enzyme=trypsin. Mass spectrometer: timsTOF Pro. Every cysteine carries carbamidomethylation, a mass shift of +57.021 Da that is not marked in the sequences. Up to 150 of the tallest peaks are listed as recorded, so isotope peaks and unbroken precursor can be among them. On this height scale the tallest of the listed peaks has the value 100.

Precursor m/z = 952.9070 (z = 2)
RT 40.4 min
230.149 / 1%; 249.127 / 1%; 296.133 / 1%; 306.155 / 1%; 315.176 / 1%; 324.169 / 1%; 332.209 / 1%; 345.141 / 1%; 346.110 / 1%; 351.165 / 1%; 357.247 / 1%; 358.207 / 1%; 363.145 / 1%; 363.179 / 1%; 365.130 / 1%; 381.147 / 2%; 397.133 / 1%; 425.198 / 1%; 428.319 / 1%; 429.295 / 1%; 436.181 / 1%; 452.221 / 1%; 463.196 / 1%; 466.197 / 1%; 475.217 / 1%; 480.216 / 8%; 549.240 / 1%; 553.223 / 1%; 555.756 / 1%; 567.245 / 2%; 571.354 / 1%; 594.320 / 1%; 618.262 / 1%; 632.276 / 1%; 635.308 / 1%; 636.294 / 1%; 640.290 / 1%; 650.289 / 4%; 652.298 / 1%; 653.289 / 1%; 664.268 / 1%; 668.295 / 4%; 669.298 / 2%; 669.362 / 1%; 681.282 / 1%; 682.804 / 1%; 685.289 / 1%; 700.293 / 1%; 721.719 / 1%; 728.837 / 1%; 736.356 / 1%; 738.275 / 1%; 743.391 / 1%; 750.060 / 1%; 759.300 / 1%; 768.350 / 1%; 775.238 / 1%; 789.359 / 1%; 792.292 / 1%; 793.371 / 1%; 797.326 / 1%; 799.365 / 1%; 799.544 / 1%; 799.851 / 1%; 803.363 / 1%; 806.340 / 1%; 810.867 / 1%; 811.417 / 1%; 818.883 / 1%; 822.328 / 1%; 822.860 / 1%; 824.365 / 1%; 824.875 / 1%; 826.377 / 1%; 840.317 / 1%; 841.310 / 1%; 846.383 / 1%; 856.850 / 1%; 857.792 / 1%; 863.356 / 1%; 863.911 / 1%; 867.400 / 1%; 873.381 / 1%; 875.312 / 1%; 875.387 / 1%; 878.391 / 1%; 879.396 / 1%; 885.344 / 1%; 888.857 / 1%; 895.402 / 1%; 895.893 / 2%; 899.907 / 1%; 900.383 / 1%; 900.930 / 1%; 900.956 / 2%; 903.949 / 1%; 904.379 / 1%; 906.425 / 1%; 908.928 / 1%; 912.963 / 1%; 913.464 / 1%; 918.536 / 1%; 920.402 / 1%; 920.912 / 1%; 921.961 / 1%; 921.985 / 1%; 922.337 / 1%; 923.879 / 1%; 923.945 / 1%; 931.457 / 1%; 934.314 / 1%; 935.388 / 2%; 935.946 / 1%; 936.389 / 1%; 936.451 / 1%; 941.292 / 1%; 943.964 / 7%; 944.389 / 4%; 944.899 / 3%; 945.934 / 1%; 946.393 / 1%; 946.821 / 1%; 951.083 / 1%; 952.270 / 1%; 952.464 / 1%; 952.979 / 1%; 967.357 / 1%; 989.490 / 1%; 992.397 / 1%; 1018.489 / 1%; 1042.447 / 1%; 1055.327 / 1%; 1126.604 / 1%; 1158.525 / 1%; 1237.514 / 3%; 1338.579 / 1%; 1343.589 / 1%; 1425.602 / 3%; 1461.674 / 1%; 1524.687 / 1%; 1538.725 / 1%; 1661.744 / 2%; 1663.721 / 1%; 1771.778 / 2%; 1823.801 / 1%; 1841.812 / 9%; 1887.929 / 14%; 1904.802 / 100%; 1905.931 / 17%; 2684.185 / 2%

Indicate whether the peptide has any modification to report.
Yes. What should be reported: oxidation on M15.

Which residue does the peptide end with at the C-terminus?
K (lysine).

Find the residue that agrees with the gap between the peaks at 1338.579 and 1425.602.
Observed 87.023, residue mass 87.032, matched to serine (S).

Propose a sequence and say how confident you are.
DQHVSTPNYYFSGDM(ox)K
Certainty: high

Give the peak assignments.
m/z 1904.802: prec
m/z 480.216: b4
m/z 650.289: b6-H2O
m/z 668.295: b6
m/z 944.389: prec-NH3^2
m/z 944.899: prec-NH3^2 iso1
m/z 1237.514: y10
m/z 1425.602: y12
m/z 1661.744: y14
m/z 669.298: b6 iso1
m/z 1771.778: y15-H2O
m/z 567.245: b5
m/z 381.147: b3
m/z 895.402: y15^2
m/z 863.356: y7
m/z 1042.447: b9
m/z 466.197: y4
m/z 553.223: y5
m/z 700.293: y6
m/z 452.221: a4
m/z 549.240: b5-H2O
m/z 806.340: b14^2
m/z 879.396: b8
m/z 636.294: y6-CH4SO
m/z 363.145: b3-H2O
m/z 1338.579: y11
m/z 463.196: b4-NH3
m/z 230.149: y2-CH4SO
m/z 1524.687: y13
m/z 797.326: b14-H2O^2
m/z 822.860: y14-NH3^2

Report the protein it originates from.
Complement factor H like 4 isoform X1 (cfhl4, A0A9R0ANA8, Cyprinus carpio), residues 405 to 420.

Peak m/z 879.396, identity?
The peak at m/z 879.396 is assigned to b8, which represents the first 8 residues (DQHVSTPN), charge 1+.